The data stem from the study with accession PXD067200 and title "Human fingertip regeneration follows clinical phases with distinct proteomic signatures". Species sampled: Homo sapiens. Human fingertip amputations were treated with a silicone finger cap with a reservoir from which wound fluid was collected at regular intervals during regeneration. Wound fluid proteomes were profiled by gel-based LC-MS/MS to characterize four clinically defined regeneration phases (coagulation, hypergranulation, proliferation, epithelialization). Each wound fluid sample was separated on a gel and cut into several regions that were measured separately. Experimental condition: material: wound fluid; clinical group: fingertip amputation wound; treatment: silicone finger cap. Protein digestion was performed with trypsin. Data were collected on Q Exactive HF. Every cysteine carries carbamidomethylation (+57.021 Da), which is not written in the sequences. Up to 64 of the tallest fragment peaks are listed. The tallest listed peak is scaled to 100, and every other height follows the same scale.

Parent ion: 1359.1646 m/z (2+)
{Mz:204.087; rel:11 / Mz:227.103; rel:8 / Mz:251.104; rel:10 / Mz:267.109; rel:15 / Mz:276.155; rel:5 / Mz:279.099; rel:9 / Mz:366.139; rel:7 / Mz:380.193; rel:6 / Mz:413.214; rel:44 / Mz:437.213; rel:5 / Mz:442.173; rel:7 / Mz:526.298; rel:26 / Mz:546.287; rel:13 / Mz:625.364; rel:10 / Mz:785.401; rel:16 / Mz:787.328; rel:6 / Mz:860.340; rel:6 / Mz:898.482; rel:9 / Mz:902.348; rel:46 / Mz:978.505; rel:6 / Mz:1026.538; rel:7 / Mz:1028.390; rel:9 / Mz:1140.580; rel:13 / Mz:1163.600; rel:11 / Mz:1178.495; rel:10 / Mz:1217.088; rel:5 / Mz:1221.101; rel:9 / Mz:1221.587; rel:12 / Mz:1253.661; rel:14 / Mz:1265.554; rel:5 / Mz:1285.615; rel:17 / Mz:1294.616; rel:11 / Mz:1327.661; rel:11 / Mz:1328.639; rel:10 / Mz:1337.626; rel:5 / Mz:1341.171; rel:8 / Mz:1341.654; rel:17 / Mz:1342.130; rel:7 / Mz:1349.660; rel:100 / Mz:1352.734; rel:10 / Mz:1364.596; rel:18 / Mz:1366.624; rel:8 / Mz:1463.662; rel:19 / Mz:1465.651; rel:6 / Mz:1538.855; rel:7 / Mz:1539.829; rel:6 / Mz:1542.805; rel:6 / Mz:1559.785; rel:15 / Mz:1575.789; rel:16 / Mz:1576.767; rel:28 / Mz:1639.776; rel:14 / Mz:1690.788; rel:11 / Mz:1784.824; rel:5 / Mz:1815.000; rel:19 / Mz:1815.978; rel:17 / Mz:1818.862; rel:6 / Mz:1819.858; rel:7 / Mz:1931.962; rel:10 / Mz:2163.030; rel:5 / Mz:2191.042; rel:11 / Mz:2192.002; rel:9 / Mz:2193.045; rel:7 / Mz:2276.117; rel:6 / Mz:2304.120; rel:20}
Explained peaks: 276.155 = y2+ | 413.214 = y3+ | 526.298 = y4+ | 625.364 = y5+ | 785.401 = y6+ | 898.482 = y7+ | 1026.538 = y8+ | 1140.580 = y9+ | 1253.661 = y10+ | 1352.734 = y11+ | 1815.000 = y15+ | 1819.858 = b15+ | 1221.587 = b20++ | 380.193 = internal LHE
Peptide call: (carb)-RMPCAEDYLSVVLNQLCVLHEK - 85%
Molecular formula: C116H189N33O36S3; Precursor error: +0.4 ppm; Measured neutral mass: 2716.315 Da